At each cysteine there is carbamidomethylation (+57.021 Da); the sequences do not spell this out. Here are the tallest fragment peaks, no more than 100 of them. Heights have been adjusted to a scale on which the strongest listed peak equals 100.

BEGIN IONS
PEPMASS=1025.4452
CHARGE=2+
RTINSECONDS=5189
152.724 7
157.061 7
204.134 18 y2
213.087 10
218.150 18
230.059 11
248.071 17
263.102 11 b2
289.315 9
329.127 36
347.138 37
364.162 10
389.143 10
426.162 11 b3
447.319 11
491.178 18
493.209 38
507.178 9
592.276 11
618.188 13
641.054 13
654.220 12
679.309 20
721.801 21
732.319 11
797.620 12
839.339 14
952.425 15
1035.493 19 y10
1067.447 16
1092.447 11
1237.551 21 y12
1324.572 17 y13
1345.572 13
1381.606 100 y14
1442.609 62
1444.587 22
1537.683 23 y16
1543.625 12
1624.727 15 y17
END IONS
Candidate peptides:
- FDYSGVGSSDGNSE(+14.02)ESTLGK	outside chance
- FDYSGVGSSDGNSEE(+14.02)STLGK	outside chance
Too few site-determining ions to place the modification firmly.
Precursor neutral mass: 2048.876 Da

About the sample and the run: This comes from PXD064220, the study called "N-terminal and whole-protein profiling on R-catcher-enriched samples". Taxonomy: Homo sapiens. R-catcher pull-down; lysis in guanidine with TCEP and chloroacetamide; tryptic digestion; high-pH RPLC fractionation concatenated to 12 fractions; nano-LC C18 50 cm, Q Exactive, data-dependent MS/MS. Experimental condition: material: cell line lysate, R-catcher-enriched proteins; treatment: R-catcher pull-down (N-terminal arginylation binder); extract: whole-protein tryptic digest, high-pH RPLC fractionated; fraction: high-pH fraction 03. Digestion: trypsin. The fragmentation method was HCD, and the measurements were made on Q Exactive.